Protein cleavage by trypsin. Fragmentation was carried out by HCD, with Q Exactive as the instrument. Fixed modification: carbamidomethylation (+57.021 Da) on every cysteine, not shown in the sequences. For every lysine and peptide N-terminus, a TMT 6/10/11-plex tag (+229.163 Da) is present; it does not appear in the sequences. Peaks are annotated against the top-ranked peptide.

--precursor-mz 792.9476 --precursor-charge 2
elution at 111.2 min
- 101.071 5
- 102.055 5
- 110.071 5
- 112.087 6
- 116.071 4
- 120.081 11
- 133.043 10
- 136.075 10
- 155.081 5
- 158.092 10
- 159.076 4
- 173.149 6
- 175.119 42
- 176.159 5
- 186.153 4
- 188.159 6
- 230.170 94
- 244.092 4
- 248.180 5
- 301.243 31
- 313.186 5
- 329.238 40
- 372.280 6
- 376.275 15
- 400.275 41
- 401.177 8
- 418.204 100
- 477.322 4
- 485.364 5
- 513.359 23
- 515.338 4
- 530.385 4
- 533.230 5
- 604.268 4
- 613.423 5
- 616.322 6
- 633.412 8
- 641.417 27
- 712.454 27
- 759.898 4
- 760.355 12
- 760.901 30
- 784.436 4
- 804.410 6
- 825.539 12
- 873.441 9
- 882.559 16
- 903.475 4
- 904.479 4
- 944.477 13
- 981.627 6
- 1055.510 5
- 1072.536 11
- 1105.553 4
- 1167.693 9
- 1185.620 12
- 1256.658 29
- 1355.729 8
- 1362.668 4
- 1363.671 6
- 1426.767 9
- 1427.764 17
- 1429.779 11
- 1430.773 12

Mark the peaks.
* 175.119 = y1
* 418.204 = y4
* 533.230 = y5
* 604.268 = y6
* 760.355 = y8
* 873.441 = y9
* 944.477 = y10
* 1072.536 = y11
* 1185.620 = y12
* 1256.658 = y13
* 329.238 = b1
* 400.275 = b2
* 513.359 = b3
* 641.417 = b4
* 712.454 = b5
* 825.539 = b6
* 882.559 = b7
* 981.627 = b8
* 1167.693 = b10
* 158.092 = y1-17
* 401.177 = y4-17
* 1055.510 = y11-17
* 301.243 = a1
* 372.280 = a2
* 485.364 = a3
* 613.423 = a4
* 784.436 = prec-17^2
* 244.092 = int(ADG)
* 313.186 = int(ALQ)
* 101.071 = Imm-Q
* 102.055 = Imm-E
* 112.087 = Imm-R-17
* 230.170 = cleaved tag

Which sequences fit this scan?
VALQALGVADGGER (prob. 99%)

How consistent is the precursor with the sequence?
From the calculated m/z, 792.9490, an error of -1.7 ppm follows.

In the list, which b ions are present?
b1, b2, b3, b4, b5, b6, b7, b8 and b10.

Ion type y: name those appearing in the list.
y1, y4, y5, y6, y8, y9, y10, y11, y12 and y13.